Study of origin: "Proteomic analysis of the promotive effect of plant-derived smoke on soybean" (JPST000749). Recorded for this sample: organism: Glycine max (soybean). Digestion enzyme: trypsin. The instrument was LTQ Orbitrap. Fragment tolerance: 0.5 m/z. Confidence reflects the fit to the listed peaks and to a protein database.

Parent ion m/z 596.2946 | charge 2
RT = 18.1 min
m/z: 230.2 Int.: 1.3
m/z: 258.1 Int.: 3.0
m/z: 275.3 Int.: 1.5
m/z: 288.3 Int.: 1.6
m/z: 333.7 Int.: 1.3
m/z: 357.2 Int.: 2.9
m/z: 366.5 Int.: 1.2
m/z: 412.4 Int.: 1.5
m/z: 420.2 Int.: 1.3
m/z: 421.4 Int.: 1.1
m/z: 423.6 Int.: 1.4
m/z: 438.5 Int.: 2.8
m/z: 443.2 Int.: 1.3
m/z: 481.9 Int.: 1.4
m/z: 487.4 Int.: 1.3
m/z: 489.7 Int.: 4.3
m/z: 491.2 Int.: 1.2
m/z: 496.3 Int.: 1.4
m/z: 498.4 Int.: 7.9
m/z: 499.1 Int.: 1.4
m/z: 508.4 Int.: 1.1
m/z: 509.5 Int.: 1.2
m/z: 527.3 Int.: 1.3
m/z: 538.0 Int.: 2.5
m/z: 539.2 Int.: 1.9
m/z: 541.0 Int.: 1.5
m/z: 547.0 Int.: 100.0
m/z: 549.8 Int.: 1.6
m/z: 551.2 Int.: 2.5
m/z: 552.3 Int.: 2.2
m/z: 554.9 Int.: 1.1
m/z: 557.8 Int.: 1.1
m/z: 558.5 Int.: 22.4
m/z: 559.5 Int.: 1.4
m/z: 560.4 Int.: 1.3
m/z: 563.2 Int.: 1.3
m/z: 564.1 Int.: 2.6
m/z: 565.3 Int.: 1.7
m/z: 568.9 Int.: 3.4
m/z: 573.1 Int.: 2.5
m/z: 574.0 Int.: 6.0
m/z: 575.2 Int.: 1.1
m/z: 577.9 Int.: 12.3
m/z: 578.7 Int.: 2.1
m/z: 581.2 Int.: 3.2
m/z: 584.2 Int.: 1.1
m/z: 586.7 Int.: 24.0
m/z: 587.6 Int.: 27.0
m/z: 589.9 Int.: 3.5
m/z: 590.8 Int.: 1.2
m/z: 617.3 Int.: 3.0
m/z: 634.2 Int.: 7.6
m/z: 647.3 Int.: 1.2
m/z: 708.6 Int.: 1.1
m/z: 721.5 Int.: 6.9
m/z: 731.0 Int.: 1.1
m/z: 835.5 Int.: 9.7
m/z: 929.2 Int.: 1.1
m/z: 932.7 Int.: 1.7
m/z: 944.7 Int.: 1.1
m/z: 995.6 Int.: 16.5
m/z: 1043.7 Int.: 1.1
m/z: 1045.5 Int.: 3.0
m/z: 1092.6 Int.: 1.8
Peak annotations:
558.5 y5
721.5 y6
835.5 y7
995.6 y8
498.4 y8(2+)
547.0 y9(2+)
357.2 b3
634.2 b5
1045.5 b9
538.0 y9-18(2+)
617.3 b5-17
587.6 precursor-18(2+)
559.5 y5 isotope
Top candidate: VPC[Carbamidomethyl]NYPSNIK (very high)
Mods: carbamidomethylation on C3 | Calculated mass: 1190.5754 Da | Error: -0.6 ppm | Bonds covered: 6 of 9 | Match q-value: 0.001 | Observed mass: 1190.575 Da | Order not shown by the fragments: P6-I9